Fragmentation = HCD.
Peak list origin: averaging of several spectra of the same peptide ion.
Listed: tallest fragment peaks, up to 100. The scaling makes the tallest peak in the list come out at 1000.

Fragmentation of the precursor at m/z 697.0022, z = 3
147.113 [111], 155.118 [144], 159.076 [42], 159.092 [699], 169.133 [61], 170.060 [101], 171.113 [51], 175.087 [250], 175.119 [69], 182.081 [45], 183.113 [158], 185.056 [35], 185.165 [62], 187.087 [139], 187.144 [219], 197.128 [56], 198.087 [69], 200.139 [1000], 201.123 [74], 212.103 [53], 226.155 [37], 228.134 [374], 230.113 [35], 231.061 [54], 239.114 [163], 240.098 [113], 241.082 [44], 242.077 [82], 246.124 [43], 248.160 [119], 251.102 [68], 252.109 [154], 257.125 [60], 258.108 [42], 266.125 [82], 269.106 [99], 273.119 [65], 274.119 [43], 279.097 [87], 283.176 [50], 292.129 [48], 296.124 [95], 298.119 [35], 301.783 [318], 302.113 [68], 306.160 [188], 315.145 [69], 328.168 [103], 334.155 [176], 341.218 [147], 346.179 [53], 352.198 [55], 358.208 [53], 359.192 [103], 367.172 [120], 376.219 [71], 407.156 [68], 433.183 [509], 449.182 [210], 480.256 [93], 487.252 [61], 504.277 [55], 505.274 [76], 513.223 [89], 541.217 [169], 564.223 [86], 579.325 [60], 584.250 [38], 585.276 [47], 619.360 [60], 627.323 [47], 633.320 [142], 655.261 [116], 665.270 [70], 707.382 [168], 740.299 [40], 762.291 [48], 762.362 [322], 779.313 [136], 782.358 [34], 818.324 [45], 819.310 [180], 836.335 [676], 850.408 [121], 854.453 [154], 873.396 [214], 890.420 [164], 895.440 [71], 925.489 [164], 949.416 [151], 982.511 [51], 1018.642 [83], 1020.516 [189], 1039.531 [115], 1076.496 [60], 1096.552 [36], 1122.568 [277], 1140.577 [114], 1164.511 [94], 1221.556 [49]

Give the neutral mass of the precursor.
2087.985 Da, from (m/z − 1.00728) × 3.

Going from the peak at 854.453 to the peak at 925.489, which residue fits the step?
The two peaks differ by 71.036; this matches alanine (A), residue mass 71.037.

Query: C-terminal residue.
Tyrosine, written Y.

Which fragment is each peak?
182.081  y1
200.139  a2
228.134  b2
273.119  internal GNT
279.097  y2-NH3
296.124  y2
341.218  b3
352.198  internal ITH
367.172  internal THQ
433.183  y3
480.256  internal ITHQ
564.223  y4
579.325  b5
665.270  y5
707.382  b6
762.291  y6-NH3
779.313  y6
818.324  y7-H2O
819.310  y7-NH3
836.335  y7
854.453  b7
925.489  b8
949.416  y8
982.511  b9
1039.531  b10
1122.568  b11-H2O
1140.577  b11
1164.511  y11

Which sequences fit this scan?
NLITHQFAGGTIGNTMHNY (prob. 99%)

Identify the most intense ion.
At m/z 200.139: a2, corresponding to the first 2 residues (NL), charge 1+, minus CO.